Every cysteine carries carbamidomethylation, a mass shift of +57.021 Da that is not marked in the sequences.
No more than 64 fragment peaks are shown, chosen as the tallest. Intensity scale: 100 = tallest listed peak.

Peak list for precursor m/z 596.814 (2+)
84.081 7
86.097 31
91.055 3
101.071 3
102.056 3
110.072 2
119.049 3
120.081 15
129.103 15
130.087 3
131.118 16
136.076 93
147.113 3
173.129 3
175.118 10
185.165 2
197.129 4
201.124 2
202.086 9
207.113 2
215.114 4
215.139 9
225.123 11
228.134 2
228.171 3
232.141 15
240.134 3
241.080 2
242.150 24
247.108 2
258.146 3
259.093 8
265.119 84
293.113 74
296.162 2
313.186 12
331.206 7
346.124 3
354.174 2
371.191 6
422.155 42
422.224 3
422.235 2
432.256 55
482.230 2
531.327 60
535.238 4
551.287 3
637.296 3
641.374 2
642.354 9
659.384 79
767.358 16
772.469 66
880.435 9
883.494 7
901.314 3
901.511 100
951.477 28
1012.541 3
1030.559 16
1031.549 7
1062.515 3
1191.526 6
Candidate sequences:
* LQALSEEFQK (99%)
Modified residues: none | Elemental formula: C53H85N13O18 | Calculated mass: 1191.6136 Da | Bonds covered: 6 of 9 | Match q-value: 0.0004 | Protein: Prefoldin subunit 6 (BJF96_g5778, A0A2J8DT38) | Location: 6-15 | Taxon: Verticillium dahliae | Residues whose order the peaks leave open: L1-Q2, S5-E6, F8-Q9
Assignments: 84.081 is imm. K-NH3, 86.097 is imm. L/I, 101.071 is imm. Q, 102.056 is imm. E, 120.081 is imm. F, 129.103 is y1-H2O, 130.087 is y1-NH3, 147.113 is y1, 225.123 is b2-NH3, 242.150 is b2, 258.146 is y2-NH3, 296.162 is b3-NH3, 313.186 is b3, 422.235 is y3, 551.287 is y4, 642.354 is b6, 767.358 is y6, 880.435 is y7, 951.477 is y8, 1062.515 is y9-NH3

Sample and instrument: The biological material was derived from Verticillium dahliae JR2. The sample: strain: JR2; material: mycelium; medium: potato dextrose medium; time: 72 h growth; extract: GFP-Trap affinity pull-down. The sample was digested using trypsin. Instrument used: Q Exactive HF. Multiply charged fragments may be listed at their singly charged m/z, since the data were charge-deconvoluted.